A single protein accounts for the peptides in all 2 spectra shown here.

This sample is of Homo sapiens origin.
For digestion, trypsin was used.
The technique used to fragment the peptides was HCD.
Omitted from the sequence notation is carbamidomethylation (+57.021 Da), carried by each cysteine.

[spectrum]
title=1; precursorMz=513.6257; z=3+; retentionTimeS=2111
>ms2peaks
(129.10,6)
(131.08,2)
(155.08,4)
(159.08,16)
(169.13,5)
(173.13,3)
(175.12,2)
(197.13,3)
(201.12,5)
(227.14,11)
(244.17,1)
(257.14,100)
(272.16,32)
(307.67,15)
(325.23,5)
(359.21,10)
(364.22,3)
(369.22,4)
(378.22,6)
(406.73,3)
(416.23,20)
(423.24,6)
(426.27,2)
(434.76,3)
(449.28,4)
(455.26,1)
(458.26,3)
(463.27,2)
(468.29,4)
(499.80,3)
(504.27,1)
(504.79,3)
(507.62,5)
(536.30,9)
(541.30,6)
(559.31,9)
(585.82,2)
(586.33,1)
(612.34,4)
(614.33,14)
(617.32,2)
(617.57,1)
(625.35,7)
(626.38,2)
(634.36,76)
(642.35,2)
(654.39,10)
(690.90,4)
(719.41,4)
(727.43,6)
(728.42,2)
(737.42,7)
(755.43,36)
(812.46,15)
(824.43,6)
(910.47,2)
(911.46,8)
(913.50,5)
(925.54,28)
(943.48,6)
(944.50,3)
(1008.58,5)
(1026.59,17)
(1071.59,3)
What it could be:
- TGLPVKTDITPGPSR (prob. 99%)
Peak labels: y1 +R at 175.12, y3 +PS at 359.21, y4 +G at 416.23, y5++ +P at 257.14, y6 +T at 614.33, y6++ at 307.67, y9 +TDI at 943.48, y10 +K at 1071.59, y10++ at 536.30, y12++ +PV at 634.36, y12+++ at 423.24, y13++ +L at 690.90, y14++ +G at 719.41, b2 +TG at 159.08, b3 +L at 272.16, b4 +P at 369.22, b5 +V at 468.29, b8 +KTD at 812.46, b8++ at 406.73, b9 +I at 925.54, b9++ at 463.27, b10 +T at 1026.59, y8-H2O at 824.43, y12-H2O++ at 625.35, b10-H2O at 1008.58, b10-H2O++ at 504.79, a2 at 131.08, a3 at 244.17, precursor-H2O+++ at 507.62, int PG at 155.08, int PV-CO at 169.13, int PV at 197.13, int PVK at 325.23, int PVKT at 426.27, int KTDI at 458.26, int PVKTD at 541.30, int PVKTDI at 654.39

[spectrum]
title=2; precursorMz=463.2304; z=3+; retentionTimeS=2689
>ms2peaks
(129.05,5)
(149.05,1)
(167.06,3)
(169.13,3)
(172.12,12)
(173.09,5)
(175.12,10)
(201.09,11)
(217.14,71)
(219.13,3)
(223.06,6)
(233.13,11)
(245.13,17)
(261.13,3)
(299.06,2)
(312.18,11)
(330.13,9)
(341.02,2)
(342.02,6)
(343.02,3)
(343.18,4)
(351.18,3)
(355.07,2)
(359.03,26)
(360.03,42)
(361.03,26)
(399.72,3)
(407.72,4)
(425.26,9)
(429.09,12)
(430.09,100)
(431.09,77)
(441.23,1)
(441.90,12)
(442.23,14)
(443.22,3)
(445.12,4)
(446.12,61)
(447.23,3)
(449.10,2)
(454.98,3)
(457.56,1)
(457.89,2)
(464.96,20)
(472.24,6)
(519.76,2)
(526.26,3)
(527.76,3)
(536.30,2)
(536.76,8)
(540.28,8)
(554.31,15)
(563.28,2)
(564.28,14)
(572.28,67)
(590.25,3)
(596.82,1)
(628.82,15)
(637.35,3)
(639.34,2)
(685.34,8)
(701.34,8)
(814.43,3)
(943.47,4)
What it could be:
- MIAEEIM(+15.99)EIHR (prob. 99%)
Peak labels: y1 +R at 175.12, y2 +H at 312.18, y3 +I at 425.26, y4 +E at 554.31, y5 +M(+15.99) at 701.34, y5++ at 351.18, y6 +I at 814.43, y6++ at 407.72, y7 +E at 943.47, y7++ at 472.24, y8++ +E at 536.76, y9++ +A at 572.28, y10++ +I at 628.82, b2 +MI at 245.13, y4-H2O at 536.30, y5-CH4SO at 637.35, y8-H2O++ at 527.76, y9-CH4SO++ at 540.28, y9-H2O++ at 563.28, y10-CH4SO++ at 596.82, a2 at 217.14, precursor-CH4SO+++ at 441.90, precursor-NH3+++ at 457.56, int AEE at 330.13, int IAEE at 443.22, precursor-CH4SO+++ isotope at 442.23

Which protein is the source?
Basic helix-loop-helix ARNT-like protein 1 (BMAL1, O00327).

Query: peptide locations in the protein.
TGLPVKTDITPGPSR (224-238), MIAEEIMEIHR (498-508).

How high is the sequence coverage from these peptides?
Of the 626 residues in the protein, the peptides cover 26, or 4%.